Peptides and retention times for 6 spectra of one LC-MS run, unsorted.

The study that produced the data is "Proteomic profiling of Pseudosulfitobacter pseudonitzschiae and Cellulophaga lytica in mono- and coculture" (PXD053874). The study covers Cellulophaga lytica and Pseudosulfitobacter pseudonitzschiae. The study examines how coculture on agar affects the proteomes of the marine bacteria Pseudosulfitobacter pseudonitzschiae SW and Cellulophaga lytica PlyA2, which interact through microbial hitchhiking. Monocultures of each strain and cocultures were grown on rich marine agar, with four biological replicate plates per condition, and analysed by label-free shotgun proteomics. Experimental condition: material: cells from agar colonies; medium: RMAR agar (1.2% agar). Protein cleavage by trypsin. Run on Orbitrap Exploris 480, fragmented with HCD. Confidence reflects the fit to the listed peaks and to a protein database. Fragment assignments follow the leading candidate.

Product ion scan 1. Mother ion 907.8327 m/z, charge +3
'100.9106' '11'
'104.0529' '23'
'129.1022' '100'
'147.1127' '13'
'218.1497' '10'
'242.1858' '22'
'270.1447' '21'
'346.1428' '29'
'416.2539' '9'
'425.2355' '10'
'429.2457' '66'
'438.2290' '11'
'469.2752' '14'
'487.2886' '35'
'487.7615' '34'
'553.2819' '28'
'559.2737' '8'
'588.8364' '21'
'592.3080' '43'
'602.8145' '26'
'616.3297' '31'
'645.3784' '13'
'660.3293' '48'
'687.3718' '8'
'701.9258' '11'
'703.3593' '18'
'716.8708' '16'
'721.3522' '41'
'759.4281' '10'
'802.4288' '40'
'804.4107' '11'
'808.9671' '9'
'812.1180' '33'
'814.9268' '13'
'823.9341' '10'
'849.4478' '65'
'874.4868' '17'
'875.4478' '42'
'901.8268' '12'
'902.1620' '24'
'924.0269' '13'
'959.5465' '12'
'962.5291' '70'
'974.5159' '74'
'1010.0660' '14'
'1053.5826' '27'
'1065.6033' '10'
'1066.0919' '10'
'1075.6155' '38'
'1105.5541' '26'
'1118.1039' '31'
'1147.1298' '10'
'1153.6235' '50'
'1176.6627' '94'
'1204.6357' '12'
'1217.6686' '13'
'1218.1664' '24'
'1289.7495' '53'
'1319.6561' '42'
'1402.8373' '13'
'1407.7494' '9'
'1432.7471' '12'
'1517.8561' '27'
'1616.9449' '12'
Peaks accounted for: 147.1127 y1 +K, 218.1497 y2 +A, 429.2457 y4 +PN, 592.3080 y5 +Y, 721.3522 y6 +E, 849.4478 y7 +K, 962.5291 y8 +L, 1075.6155 y9 +I, 1176.6627 y10 +T, 588.8364 y10^2, 1289.7495 y11 +I, 645.3784 y11^2, 1402.8373 y12 +I, 701.9258 y12^2, 1517.8561 y13 +D, 759.4281 y13^2, 1616.9449 y14 +V, 808.9671 y14^2, 874.4868 y15^2 +M, 924.0269 y16^2 +V, 959.5465 y17^2 +A, 1010.0660 y18^2 +T, 1053.5826 y19^2 +S, 1118.1039 y20^2 +E, 1153.6235 y21^2 +A, 1217.6686 y22^2 +K, 812.1180 y22^3, 416.2539 b4, 487.2886 b5 +A, 616.3297 b6 +E, 703.3593 b7 +S, 804.4107 b8 +T, 875.4478 b9 +A, 438.2290 b9^2, 974.5159 b10 +V, 487.7615 b10^2, 1105.5541 b11 +M, 553.2819 b11^2, 1204.6357 b12 +V, 602.8145 b12^2, 1319.6561 b13 +D, 660.3293 b13^2, 1432.7471 b14 +I, 716.8708 b14^2, 823.9341 b16^2 +IT, 1065.6033 b20^2, 1147.1298 b21^2 +Y, 129.1022 y1-H2O, 270.1447 b3-H2O, 469.2752 b5-H2O, 814.9268 b16-H2O^2, 901.8268 precursor-H2O^3, 902.1620 precursor-NH3^3, 242.1858 IK internal, 346.1428 MVD internal, 104.0529 Imm-M, 1218.1664 y22^2+i
Call: SSIKAESTAVMVDIITILKEYPNAK
Posterior probability: 0.99
Retention time: 53.4 min

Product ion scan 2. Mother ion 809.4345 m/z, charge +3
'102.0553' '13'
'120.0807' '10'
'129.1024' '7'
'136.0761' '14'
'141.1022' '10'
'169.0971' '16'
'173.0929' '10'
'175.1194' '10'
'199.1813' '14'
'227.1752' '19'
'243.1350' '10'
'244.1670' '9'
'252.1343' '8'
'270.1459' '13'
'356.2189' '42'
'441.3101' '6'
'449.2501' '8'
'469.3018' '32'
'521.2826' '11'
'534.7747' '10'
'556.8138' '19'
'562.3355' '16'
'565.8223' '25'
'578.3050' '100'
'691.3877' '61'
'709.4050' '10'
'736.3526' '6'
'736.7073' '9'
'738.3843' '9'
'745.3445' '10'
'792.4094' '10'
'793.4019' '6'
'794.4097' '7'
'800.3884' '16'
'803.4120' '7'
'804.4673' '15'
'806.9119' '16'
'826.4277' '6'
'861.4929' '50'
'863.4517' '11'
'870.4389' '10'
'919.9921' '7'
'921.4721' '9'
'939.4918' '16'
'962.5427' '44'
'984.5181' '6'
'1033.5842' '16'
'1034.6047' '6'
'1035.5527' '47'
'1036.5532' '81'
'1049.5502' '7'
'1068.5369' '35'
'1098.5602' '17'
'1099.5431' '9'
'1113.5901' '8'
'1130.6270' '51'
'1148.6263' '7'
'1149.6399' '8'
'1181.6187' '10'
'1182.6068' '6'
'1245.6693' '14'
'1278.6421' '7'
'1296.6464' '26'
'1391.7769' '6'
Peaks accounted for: 175.1194 y1 +R, 521.2826 y4 +FQA, 578.3050 y5 +G, 691.3877 y6 +L, 804.4673 y7 +L, 861.4929 y8 +G, 962.5427 y9 +T, 1033.5842 y10 +A, 1130.6270 y11 +P, 565.8223 y11^2, 1245.6693 y12 +D, 449.2501 b4, 562.3355 b5 +I, 709.4050 b6 +F, 939.4918 b8 +TE, 1068.5369 b9 +E, 534.7747 b9^2, 1181.6187 b10 +I, 1296.6464 b11 +D, 556.8138 y11-H2O^2, 921.4721 b8-H2O, 1278.6421 b11-H2O, 141.1022 PA-CO internal, 169.0971 PA internal, 173.0929 AT internal, 199.1813 LI-CO internal, 227.1752 LI internal, 243.1350 EI internal, 252.1343 PAT-H2O internal, 270.1459 PAT internal, 102.0553 Imm-E, 120.0807 Imm-F
Call: TPHLIFTEEIDPATGLLGFQAR
Posterior probability: 0.99
Retention time: 44.0 min

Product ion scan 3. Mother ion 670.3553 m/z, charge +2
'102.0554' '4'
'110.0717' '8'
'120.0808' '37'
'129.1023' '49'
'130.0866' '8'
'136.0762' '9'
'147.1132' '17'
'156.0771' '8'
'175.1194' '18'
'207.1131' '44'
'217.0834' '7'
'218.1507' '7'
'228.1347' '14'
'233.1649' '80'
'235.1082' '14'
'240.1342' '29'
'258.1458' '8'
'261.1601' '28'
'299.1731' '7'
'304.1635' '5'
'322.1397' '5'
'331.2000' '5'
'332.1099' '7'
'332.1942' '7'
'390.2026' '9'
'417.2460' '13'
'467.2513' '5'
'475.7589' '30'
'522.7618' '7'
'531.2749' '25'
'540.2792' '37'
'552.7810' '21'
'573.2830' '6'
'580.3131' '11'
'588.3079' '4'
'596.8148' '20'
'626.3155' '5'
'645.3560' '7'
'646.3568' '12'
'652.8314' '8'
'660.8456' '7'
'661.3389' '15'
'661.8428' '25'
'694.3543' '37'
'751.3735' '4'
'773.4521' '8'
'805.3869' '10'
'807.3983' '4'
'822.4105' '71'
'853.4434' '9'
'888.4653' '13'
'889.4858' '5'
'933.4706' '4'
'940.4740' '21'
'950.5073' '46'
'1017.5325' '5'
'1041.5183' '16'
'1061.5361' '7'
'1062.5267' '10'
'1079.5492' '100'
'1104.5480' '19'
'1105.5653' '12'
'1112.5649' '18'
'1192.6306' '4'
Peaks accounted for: 175.1194 y1 +R, 304.1635 y2 +E, 417.2460 y3 +L, 580.3131 y4 +Y, 694.3543 y5 +N, 822.4105 y6 +Q, 950.5073 y7 +K, 475.7589 y7^2, 1079.5492 y8 +E, 540.2792 y8^2, 1192.6306 y9 +I, 596.8148 y9^2, 261.1601 b2 +FI, 390.2026 b3 +E, 646.3568 b5 +KQ, 805.3869 y6-NH3, 1061.5361 y8-H2O, 1062.5267 y8-NH3, 531.2749 y8-H2O^2, 588.3079 y9-NH3^2, 233.1649 a2, 661.8428 precursor-NH3^2, 240.1342 EK-H2O internal, 258.1458 EK internal, 102.0554 Imm-E, 120.0808 Imm-F, 136.0762 Imm-Y
Call: FIEKQNYLER
Posterior probability: 0.99
Retention time: 18.6 min

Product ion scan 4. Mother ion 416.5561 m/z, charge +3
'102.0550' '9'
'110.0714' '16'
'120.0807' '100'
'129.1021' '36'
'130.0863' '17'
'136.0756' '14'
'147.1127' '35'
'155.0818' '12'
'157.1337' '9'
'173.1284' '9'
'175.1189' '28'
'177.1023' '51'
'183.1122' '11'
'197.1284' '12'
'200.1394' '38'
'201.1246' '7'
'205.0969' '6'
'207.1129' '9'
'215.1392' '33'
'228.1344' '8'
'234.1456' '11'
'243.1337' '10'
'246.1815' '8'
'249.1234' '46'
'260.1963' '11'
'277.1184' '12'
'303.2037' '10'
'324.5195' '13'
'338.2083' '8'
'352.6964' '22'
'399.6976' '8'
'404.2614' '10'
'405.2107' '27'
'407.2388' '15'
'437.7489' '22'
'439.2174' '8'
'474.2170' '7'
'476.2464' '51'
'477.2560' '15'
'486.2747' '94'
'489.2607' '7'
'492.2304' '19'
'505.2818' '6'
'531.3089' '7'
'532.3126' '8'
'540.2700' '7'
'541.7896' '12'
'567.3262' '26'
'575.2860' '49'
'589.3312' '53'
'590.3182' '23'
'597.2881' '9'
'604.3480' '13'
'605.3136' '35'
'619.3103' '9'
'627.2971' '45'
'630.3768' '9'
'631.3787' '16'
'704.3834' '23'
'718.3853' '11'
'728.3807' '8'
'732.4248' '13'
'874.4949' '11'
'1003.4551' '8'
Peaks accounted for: 175.1189 y1 +R, 404.2614 y3 +TK, 567.3262 y4 +Y, 704.3834 y5 +H, 352.6964 y5^2, 874.4949 y7 +GL, 437.7489 y7^2, 486.2747 y8^2 +P, 324.5195 y8^3, 277.1184 b2 +FE, 541.7896 y9-H2O^2, 249.1234 a2, 102.0550 Imm-E, 110.0714 Imm-H, 120.0807 Imm-F, 136.0756 Imm-Y
Call: FEPGLHYTKR
Posterior probability: 0.99
Retention time: 14.2 min

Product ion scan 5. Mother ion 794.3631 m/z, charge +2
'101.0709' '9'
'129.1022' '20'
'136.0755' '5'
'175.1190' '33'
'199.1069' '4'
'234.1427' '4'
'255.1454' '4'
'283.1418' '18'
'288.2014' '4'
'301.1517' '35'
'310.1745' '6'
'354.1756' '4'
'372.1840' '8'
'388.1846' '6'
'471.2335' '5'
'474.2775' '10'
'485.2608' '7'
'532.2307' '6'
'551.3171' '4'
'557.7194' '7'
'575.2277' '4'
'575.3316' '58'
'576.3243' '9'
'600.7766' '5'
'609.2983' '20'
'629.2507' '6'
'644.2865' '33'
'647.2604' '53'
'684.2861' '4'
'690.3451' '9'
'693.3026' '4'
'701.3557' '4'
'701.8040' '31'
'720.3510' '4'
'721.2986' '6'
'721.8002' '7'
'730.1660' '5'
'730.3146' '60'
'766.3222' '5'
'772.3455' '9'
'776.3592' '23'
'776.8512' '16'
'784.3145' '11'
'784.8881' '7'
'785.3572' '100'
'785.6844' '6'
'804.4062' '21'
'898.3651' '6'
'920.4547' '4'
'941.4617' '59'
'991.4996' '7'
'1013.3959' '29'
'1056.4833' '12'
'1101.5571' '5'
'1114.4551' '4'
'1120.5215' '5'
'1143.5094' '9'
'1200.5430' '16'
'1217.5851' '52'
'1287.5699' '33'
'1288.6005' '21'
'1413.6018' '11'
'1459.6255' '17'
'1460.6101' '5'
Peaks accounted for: 175.1190 y1 +R, 288.2014 y2 +L, 474.2775 y3 +W, 575.3316 y4 +T, 690.3451 y5 +D, 804.4062 y6 +N, 941.4617 y7 +H, 471.2335 y7^2, 1056.4833 y8 +D, 1143.5094 y9 +S, 1200.5430 y10 +G, 600.7766 y10^2, 1287.5699 y11 +S, 644.2865 y11^2, 701.8040 y12^2 +D, 1459.6255 y13 +G, 730.3146 y13^2, 301.1517 b3 +KGD, 388.1846 b4 +S, 532.2307 b6 +GS, 647.2604 b7 +D, 784.3145 b8 +H, 898.3651 b9 +N, 1013.3959 b10 +D, 1114.4551 b11 +T, 557.7194 b11^2, 1413.6018 b13 +WL, 693.3026 y12-NH3^2, 721.2986 y13-H2O^2, 721.8002 y13-NH3^2, 283.1418 b3-H2O, 629.2507 b7-H2O, 766.3222 b8-H2O, 785.3572 precursor-H2O^2
Call: KGDSGSDHNDTWLR
Posterior probability: 0.99
Retention time: 15.2 min

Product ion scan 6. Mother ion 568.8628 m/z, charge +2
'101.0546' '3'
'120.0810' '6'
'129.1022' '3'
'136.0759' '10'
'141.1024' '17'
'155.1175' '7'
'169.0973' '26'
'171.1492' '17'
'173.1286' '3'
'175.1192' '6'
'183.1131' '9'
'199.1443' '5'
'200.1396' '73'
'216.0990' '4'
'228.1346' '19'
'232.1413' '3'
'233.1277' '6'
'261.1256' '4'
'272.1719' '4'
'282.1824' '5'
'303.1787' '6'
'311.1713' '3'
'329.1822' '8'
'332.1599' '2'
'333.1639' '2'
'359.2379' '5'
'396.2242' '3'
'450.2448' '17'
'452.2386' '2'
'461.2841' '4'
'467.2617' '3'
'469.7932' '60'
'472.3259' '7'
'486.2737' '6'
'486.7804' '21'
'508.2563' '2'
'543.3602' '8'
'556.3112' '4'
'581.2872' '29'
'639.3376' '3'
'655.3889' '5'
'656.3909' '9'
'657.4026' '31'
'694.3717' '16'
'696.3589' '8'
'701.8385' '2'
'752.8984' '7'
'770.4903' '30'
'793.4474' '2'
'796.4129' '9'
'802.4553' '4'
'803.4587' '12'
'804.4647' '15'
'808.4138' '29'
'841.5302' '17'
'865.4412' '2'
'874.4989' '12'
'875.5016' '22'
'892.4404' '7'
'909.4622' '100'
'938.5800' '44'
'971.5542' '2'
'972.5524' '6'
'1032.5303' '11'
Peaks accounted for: 175.1192 y1 +R, 359.2379 y3 +AL, 472.3259 y4 +I, 543.3602 y5 +A, 657.4026 y6 +N, 770.4903 y7 +L, 841.5302 y8 +A, 938.5800 y9 +P, 469.7932 y9^2, 199.1443 b2 +VV, 461.2841 y9-NH3^2, 171.1492 a2, 282.1824 PAL internal, 396.2242 PALN internal, 467.2617 PALNA internal
Call: VVPALNAIALR
Posterior probability: 0.99
Likely interfering peptide: NITNLMFAGR, 2+, precursor 568.80. Ions: 228.1346 b2, 232.1413 y2, 303.1787 y3, 329.1822 b3, 450.2448 y4, 556.3112 b5, 581.2872 y5, 694.3717 y6, 808.4138 y7, 909.4622 y8
Retention time: 33.0 min